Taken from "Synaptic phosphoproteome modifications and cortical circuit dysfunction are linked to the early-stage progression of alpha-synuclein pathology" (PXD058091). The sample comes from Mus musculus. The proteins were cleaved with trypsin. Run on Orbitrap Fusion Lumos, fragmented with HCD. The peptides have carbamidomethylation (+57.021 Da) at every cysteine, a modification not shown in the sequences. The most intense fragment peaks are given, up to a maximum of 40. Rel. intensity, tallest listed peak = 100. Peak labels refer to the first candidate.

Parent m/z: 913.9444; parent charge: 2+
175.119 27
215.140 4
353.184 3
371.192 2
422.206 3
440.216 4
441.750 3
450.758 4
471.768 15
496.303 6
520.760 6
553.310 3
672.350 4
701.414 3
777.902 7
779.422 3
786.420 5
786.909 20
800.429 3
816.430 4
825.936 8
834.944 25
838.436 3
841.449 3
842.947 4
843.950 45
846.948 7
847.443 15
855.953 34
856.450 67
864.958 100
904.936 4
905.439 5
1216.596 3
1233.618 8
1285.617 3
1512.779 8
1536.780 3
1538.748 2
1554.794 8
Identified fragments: y1 +R at 175.119, y8 2+ at 520.760, b3 +EIQ at 371.192, b6 +SIT at 672.350, b11 at 1216.596, y8-H3PO4 2+ at 471.768, y14-H3PO4 2+ at 800.429, b3-H2O at 353.184, b4-H2O at 440.216, b12-H3PO4 at 1285.617, b14-H3PO4 at 1554.794, b14-H3PO4 2+ at 777.902, a2 at 215.140, prec-H3PO4 2+ at 864.958, prec-H2O 2+ at 904.936, prec-NH3 2+ at 905.439
Suggested sequence: EIQSITDESRGS[Phospho]IRR [0.60] / EIQSITDES[Phospho]RGSIRR [0.35]
Species: Mus musculus